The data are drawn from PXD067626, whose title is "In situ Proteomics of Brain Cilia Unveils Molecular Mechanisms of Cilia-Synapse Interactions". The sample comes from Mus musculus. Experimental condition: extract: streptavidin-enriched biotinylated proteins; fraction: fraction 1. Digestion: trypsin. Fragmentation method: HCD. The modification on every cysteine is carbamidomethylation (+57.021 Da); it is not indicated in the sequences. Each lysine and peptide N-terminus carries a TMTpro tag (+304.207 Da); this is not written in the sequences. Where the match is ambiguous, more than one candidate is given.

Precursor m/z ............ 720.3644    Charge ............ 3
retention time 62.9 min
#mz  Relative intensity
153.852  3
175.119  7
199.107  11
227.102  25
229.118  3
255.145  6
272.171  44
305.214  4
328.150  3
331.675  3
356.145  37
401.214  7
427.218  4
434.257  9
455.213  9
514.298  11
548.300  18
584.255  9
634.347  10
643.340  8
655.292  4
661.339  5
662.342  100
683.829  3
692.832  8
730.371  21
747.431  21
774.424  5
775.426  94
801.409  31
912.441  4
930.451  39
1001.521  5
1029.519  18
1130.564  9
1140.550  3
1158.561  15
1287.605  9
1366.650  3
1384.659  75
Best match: ENNIPEEVEASELEPR
Conf.: confident
Modified residues: only the fixed ones; Chemical formula: C85[13C]7H148N22[15N]2O35; Theoretical neutral mass: 2158.0714 Da; Precursor error: -0.0 ppm; Matched intensity: 97%; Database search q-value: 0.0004; Neutral mass: 2158.071 Da; Order not fixed by the main ion series: none
Fragment assignments: 175.119 -> y1 | 272.171 -> y2 | 401.214 -> y3 | 514.298 -> y4 | 643.340 -> y5 | 730.371 -> y6 | 801.409 -> y7 | 930.451 -> y8 | 1029.519 -> y9 | 1158.561 -> y10 | 1287.605 -> y11 | 1384.659 -> y12 | 692.832 -> y12 2+ | 434.257 -> b1 | 548.300 -> b2 | 662.342 -> b3 | 775.426 -> b4 | 1001.521 -> b6 | 1130.564 -> b7 | 255.145 -> y2-NH3 | 912.441 -> y8-H2O | 1140.550 -> y10-H2O | 1366.650 -> y12-H2O | 683.829 -> y12-H2O 2+ | 634.347 -> a3 | 747.431 -> a4 | 199.107 -> int. PE-CO | 227.102 -> int. PE | 229.118 -> int. EV | 356.145 -> int. PEE | 455.213 -> int. PEEV | 584.255 -> int. PEEVE | 655.292 -> int. PEEVEA | 305.214 -> cleaved tag